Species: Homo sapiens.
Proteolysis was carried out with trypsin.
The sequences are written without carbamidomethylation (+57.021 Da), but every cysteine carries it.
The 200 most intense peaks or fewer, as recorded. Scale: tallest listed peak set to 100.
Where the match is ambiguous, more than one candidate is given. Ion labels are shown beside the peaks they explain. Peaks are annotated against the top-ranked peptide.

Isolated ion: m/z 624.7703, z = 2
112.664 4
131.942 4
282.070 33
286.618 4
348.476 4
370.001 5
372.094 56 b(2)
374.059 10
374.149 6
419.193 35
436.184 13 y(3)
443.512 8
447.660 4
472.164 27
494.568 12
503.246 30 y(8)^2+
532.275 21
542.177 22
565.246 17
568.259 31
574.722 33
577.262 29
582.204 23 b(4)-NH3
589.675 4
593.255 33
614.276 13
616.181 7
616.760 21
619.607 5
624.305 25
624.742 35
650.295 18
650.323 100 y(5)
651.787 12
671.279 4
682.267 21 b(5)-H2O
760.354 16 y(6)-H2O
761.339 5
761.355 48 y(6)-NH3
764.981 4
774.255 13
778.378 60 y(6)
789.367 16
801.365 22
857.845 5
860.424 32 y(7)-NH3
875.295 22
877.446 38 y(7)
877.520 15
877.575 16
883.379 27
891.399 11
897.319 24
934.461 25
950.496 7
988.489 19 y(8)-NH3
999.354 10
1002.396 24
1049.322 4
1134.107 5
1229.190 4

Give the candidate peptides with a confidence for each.
  Y(+79.97)QVQTICEK - 99%

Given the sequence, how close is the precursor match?
Theoretical m/z 624.7701; mass error +0.2 ppm.

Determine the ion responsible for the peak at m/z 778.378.
That's y(6) at m/z 778.378, in other words the last 6 residues (QTICEK), charge 1+.

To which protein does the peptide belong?
Protein TASOR (TASOR, Q9UK61), residues 189 to 197.

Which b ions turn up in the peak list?
b2.